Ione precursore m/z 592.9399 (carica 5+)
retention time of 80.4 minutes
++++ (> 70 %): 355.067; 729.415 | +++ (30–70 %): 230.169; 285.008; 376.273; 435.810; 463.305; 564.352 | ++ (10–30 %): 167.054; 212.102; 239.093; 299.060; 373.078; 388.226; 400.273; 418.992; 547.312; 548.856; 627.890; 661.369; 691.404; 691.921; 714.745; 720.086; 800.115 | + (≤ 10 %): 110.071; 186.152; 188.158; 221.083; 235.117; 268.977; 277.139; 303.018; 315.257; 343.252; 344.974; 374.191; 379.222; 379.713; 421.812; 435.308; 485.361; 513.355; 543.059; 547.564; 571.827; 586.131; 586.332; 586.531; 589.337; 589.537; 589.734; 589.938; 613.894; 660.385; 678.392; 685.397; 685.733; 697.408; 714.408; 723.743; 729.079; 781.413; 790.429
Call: [TMT6plex]-LGIK[TMT6plex]PESAQPHRPTTNPNTSK[TMT6plex] (prob. 99%)
PTMs: a TMT 6/10/11-plex tag on the N-terminus, a TMT 6/10/11-plex tag on K4 and a TMT 6/10/11-plex tag on K21
Formula: C121[13C]12H221N34[15N]3O38
Precursor mass error: -6.1 ppm
Matched intensity: 55%
Bond coverage: 13 of 20
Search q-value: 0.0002
Precursor neutral mass: 2959.663 Da
Order taken from the database: P5-E6, S7-A8, P10-T15
Matched peaks:
729.415 b16³⁺
230.169 whole tag
463.305 y2
376.273 y1
435.810 b4²⁺
564.352 y3
691.921 b9²⁺
548.856 b6²⁺
400.273 b2
627.890 b8²⁺
661.369 y4-NH3
212.102 NP internal
691.404 b15³⁺
388.226 y5²⁺
678.392 y4
235.117 PH internal
379.713 y5-NH3²⁺
343.252 b1
589.938 p-NH3⁵⁺+2i
781.413 y12-NH3²⁺
379.222 y5-H2O²⁺
589.337 p-H2O⁵⁺
315.257 a1
513.355 b3
110.071 immonium H
589.734 p-NH3⁵⁺+i
485.361 a3
589.537 p-NH3⁵⁺
660.385 y4-H2O

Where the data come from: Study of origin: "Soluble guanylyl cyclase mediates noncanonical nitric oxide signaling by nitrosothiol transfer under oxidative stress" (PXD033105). Organisms in this study: Mus musculus and Rattus norvegicus. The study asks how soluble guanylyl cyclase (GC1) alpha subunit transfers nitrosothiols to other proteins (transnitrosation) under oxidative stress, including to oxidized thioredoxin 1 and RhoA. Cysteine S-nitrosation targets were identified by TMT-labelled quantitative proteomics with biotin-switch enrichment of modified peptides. Proteins digested with trypsin, TMT 10-plex labelled, pooled, high-pH RP fractionated; biotinylated (formerly S-nitrosated) peptides enriched by avidin affinity; nano-LC C18 on Orbitrap, data-dependent CID MS/MS. The peptides come from proteins digested with trypsin. The data come from Q Exactive HF.